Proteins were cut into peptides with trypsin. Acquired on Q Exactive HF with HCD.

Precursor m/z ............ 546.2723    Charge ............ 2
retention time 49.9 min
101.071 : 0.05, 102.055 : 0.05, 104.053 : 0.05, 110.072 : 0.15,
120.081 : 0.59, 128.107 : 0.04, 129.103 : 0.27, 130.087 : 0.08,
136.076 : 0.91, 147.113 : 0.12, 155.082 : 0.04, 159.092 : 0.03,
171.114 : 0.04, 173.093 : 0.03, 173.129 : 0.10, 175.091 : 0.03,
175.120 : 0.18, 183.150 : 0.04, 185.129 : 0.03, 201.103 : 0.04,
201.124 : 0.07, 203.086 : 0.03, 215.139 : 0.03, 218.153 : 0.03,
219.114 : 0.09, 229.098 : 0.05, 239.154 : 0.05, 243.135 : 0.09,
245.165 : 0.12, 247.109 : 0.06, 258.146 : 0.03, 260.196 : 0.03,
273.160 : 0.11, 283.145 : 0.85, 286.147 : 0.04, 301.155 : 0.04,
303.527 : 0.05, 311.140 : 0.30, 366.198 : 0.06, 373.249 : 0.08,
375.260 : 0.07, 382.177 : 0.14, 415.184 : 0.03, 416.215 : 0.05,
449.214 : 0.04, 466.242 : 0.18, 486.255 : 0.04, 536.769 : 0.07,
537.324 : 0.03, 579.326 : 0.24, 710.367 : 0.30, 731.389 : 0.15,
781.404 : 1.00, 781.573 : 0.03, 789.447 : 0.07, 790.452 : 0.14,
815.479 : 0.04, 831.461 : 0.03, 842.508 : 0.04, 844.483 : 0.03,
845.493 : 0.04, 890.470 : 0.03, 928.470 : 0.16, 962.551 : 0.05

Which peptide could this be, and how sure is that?
  YFAMIYQR, good, 90%
  YFAMLYQR, speculative, 5%
The sequence fits with Ile and with Leu.

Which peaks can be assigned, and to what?
175.120 (y1); 466.242 (y3); 579.326 (y4); 710.367 (y5); 781.404 (y6); 928.470 (y7); 311.140 (b2); 382.177 (b3); 449.214 (y3-NH3); 283.145 (a2); 175.091 (internal-AM-CO); 203.086 (internal-AM); 219.114 (internal-FA); 101.071 (immonium Q); 104.053 (immonium M); 120.081 (immonium F); 136.076 (immonium Y)

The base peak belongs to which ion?
The ion observed at m/z 781.404 is y6. It represents the last 6 residues (AMIYQR), charge 1+.